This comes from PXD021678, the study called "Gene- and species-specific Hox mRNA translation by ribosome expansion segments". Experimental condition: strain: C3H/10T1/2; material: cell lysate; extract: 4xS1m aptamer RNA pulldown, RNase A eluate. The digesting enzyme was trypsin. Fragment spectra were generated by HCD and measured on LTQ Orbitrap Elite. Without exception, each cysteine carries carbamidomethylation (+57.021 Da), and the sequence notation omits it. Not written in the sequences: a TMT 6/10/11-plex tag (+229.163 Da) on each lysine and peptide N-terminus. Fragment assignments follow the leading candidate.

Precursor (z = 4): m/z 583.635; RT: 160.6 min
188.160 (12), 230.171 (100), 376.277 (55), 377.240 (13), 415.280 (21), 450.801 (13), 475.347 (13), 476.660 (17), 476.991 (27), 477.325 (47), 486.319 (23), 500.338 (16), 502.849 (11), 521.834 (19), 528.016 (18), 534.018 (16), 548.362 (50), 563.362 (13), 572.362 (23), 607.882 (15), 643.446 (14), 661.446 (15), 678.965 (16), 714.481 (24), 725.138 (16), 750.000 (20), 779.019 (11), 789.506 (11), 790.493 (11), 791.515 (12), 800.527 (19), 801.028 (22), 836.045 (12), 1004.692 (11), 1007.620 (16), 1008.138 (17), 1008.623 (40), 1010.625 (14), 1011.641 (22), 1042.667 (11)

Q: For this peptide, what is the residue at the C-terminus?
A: Residue: lysine (K).

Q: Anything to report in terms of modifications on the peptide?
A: Modifications to report: none.

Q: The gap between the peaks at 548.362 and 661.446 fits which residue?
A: That is a gap of 113.084, so it matches leucine or isoleucine (L/I) (residue mass 113.084).

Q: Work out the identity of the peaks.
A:
y_1 376.277
y_2 477.325
y_3 548.362
y_4 661.446
b_5 2+ 643.446
b_6 2+ 678.965
b_7 2+ 714.481
b_7 3+ 476.660
b_8 2+ 750.000
b_8 3+ 500.338
b_9 2+ 800.527
b_9 3+ 534.018
b_10 2+ 836.045
b_9-H2O 2+ 791.515
tag ion 230.171
b_7 3+ 13C 476.991
b_9 2+ 13C 801.028

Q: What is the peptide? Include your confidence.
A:
1) VKKLEAAATALATK (prob. 99%)